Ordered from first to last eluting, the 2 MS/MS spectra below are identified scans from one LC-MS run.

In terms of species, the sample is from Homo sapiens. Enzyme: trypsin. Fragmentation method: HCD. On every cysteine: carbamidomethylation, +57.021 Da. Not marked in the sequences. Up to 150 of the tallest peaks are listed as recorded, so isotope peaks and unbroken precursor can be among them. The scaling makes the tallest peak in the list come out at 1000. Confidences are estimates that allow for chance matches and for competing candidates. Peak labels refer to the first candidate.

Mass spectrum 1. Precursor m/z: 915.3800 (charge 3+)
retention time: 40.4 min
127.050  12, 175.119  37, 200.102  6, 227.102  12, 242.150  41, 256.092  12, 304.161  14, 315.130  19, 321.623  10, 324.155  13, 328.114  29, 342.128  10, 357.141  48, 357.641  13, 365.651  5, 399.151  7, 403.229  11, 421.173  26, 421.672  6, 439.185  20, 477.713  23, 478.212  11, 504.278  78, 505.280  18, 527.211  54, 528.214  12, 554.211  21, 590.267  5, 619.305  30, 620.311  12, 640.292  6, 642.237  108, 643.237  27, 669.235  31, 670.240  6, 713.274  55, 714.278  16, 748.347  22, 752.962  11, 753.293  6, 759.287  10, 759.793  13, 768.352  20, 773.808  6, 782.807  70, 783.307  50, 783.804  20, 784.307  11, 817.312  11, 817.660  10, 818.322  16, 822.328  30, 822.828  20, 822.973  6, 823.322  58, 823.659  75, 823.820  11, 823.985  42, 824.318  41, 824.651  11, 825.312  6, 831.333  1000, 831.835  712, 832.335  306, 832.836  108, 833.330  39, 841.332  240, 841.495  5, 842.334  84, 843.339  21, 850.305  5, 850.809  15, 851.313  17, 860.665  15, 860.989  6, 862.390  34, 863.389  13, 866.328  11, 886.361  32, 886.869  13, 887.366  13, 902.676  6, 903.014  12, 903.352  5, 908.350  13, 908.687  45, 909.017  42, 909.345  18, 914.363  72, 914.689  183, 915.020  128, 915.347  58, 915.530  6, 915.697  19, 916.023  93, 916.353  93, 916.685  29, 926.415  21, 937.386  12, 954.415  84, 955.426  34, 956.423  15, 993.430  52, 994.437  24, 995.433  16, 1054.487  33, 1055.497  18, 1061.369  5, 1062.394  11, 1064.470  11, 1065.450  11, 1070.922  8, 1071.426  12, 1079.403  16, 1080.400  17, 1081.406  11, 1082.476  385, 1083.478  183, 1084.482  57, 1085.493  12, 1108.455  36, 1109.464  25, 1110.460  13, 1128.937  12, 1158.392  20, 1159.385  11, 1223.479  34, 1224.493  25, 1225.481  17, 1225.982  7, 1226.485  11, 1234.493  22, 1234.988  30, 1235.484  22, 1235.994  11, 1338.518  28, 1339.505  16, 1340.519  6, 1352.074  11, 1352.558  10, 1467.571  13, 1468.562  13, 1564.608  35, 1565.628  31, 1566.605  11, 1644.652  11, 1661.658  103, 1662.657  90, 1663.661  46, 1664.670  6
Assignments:
175.119  y1
200.102  internal AQ
227.102  internal EP
242.150  internal QL
304.161  y2
315.130  internal DAQ
324.155  internal PPE
328.114  internal PDD
342.128  internal EPD
399.151  internal PDDA
403.229  y3
439.185  internal PPED
504.278  y4
505.280  y4 M+1
527.211  internal PDDAQ
528.214  internal PDDAQ M+1
554.211  internal PPEDD
619.305  y5
620.311  y5 M+1
640.292  internal PDDAQL
669.235  internal PPEDDD
670.240  internal PPEDDD M+1
748.347  y6
773.808  y13-H2O++
782.807  y13++
783.307  y13++ M+1
783.804  y13++ M+2
784.307  y13++ M+3
822.328  y14-H2O++
822.828  y14-H2O++ M+1
831.333  y14++
831.835  y14++ M+1
832.335  y14++ M+2
832.836  y14++ M+3
862.390  y7
863.389  y7 M+1
886.361  y15-H2O++
886.869  y15-H2O++ M+1
887.366  y15-H2O++ M+2
937.386  b9-H2O
993.430  y8
994.437  y8 M+1
995.433  y8 M+2
1065.450  b10-H2O
1108.455  y9
1109.464  y9 M+1
1110.460  y9 M+2
1223.479  y10
1224.493  y10 M+1
1338.518  y11
1564.608  y13
1661.658  y14
1662.657  y14 M+1
1663.661  y14 M+2
1664.670  y14 M+3
Match: (+42.01)-GSEPDDAQLQPPEDDDMNEDTVER
Chance of being right: 99%
Intensity explained: 52%; Bonds covered: 13 of 23; Protein match: RELT-like protein 2 (RELL2, Q8NC24); Species: Homo sapiens

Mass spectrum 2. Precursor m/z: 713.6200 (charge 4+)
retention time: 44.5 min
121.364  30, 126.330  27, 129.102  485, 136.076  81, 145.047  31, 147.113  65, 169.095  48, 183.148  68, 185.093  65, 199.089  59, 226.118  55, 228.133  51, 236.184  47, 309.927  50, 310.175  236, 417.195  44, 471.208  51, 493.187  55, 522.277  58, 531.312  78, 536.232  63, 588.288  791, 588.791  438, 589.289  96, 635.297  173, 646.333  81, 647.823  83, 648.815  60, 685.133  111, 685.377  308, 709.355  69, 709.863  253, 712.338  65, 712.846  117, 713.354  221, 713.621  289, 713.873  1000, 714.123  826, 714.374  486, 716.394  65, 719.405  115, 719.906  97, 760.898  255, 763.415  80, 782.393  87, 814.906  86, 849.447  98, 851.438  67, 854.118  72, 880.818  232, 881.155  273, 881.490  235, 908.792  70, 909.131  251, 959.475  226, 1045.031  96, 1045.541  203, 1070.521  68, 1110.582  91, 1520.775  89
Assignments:
129.102  y1-H2O
136.076  imm(Y)
147.113  y1
310.175  y2
536.232  b4
635.297  b5
709.355  prec-NH3++++
713.621  prec++++
760.898  y13++
782.393  y6
814.906  b14++
854.118  y22+++
1045.031  y18++
1045.541  y18++ M+1
1110.582  y9
1520.775  y13
Match: KYEDVKPLETQPAEIAEKETLEYK
Chance of being right: 90%
Intensity explained: 24%; Bonds covered: 10 of 23; Protein match: Dynein axonemal heavy chain 14 (DNAH14, Q0VDD8); Species: Homo sapiens